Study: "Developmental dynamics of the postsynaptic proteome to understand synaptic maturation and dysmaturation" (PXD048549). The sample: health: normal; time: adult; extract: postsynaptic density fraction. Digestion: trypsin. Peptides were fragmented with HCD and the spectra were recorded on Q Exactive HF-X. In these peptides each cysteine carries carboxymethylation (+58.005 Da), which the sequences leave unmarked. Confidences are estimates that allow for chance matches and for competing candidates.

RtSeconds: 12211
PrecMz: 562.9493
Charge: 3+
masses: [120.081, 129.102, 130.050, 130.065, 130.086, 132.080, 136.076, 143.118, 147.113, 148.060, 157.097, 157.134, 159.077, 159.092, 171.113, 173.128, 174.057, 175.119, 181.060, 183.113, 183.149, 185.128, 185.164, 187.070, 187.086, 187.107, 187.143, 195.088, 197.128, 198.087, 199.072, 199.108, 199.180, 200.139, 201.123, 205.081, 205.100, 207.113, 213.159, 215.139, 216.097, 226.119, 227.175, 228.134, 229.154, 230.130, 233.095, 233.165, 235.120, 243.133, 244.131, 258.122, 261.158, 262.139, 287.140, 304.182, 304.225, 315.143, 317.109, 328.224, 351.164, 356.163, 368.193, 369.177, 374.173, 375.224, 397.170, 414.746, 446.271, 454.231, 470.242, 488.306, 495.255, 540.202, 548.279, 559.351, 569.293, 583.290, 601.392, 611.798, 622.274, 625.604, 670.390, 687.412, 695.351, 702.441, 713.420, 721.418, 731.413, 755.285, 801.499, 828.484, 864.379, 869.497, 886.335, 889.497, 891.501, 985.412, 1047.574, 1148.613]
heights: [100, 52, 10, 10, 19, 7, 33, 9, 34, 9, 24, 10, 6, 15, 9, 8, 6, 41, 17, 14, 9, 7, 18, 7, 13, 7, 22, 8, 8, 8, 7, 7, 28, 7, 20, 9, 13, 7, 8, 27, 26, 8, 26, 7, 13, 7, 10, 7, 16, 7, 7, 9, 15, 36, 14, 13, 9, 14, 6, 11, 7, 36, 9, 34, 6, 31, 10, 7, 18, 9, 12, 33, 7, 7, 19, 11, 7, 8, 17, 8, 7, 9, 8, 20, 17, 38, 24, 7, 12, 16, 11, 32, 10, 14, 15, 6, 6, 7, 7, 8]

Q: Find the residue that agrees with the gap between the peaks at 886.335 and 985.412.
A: For a gap of 99.077, the match is valine (V), with residue mass 99.068.

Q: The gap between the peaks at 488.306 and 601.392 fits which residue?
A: The step is 113.086; leucine or isoleucine (L/I) has residue mass 113.084 and matches it.

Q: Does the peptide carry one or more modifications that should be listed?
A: No modifications to list.

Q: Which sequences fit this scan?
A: SQEGHTDMVTLLLDK [secure, 99%]

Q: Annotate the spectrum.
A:
129.102  y1-H2O
130.086  y1-NH3
147.113  y1
198.087  b2-H2O
199.072  b2-NH3
216.097  b2
244.131  y2-H2O
262.139  y2
328.224  internal-TLL
375.224  y3
488.306  y4
601.392  y5
702.441  y6
801.499  y7
886.335  b8
985.412  b9
1047.574  y9
1148.613  y10

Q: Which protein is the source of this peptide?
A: Ankyrin-2 (Ank2, Q8C8R3, Mus musculus), residues 670 to 684 (not unique: other genes encoding it, 1).

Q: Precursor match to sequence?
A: Theoretical m/z = 562.9504, thus error = -2.0 ppm.

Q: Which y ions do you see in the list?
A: y1, y2, y3, y4, y5, y6, y7, y9 and y10.

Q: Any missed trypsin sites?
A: No missed cleavages.